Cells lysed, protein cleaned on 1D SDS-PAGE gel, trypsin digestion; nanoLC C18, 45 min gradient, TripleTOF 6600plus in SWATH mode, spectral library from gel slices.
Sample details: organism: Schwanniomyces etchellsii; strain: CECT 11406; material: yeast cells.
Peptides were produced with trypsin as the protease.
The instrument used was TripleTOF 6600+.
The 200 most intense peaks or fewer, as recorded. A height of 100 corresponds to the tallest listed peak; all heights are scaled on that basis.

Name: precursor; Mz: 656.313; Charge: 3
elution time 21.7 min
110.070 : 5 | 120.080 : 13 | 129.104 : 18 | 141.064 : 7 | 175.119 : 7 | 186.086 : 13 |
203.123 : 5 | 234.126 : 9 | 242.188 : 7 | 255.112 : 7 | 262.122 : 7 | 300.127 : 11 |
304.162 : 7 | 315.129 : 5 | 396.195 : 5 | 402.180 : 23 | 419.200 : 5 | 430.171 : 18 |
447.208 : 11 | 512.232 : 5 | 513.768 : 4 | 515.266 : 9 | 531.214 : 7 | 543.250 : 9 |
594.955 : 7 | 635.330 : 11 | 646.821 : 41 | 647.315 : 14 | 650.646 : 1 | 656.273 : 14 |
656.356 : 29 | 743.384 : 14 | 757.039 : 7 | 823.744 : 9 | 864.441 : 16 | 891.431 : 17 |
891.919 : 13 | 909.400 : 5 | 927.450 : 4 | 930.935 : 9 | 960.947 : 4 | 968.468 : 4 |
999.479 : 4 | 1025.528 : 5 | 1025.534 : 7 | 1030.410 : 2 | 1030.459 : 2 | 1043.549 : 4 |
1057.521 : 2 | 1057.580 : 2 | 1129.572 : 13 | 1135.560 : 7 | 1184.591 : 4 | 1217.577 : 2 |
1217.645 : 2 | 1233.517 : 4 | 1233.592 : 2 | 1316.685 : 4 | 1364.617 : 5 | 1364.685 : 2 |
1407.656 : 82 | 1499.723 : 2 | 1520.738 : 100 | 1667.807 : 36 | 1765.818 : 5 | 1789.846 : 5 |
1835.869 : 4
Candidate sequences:
1. GGANFLDYGSIDRAPEER [90%]
Chemical formula: C84H127N25O30 | Intensity explained: 52% | Backbone bonds with an ion: 8 of 17 | Precursor neutral mass: 1965.917 Da
Fragment ions:
ion	m/z
immonium F	120.080
y1+	175.119
b3+	186.086
b4+	300.127
y2+	304.162
b5-NH3+	430.171
b5+	447.208
b6-NH3+	543.250
y11++	646.821
precursor-NH3+++	650.646
y15++	891.431
y8-NH3+	968.468
y10+	1129.572
y12+	1407.656
y13+	1520.738
y14+	1667.807
y16-NH3+	1835.869